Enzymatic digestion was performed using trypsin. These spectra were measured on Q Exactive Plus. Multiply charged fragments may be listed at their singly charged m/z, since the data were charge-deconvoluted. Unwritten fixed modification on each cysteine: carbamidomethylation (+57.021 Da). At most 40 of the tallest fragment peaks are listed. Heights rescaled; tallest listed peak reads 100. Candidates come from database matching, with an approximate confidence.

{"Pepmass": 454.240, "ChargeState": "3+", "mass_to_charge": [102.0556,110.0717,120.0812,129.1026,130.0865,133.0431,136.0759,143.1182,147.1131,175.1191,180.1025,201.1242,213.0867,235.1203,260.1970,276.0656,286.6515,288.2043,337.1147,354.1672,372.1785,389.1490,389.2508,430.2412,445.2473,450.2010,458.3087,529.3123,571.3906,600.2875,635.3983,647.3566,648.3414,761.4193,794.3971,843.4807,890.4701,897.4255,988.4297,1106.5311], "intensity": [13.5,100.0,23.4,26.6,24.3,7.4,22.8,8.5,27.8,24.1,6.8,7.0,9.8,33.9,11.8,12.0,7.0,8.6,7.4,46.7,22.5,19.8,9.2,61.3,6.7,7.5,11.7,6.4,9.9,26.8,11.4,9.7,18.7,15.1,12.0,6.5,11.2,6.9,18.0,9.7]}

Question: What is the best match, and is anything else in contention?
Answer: HPHVELCDLLK
Estimated confidence: near certain
Could also be: nothing close

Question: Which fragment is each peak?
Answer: 102.0556 imm. E; 110.0717 imm. H; 129.1026 y1-H2O; 130.0865 y1-NH3; 133.0431 imm. C(cam); 147.1131 y1; 235.1203 b2; 260.1970 y2; 276.0656 int(CD); 354.1672 b3-H2O; 372.1785 b3; 389.1490 int(LCD); 600.2875 b5; 648.3414 y5; 761.4193 y6; 890.4701 y7; 988.4297 b8

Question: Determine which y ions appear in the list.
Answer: y1, y2, y5, y6 and y7.

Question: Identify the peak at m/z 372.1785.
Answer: The identity of the m/z 372.1785 peak is b3: the first 3 residues (HPH), charge 1+.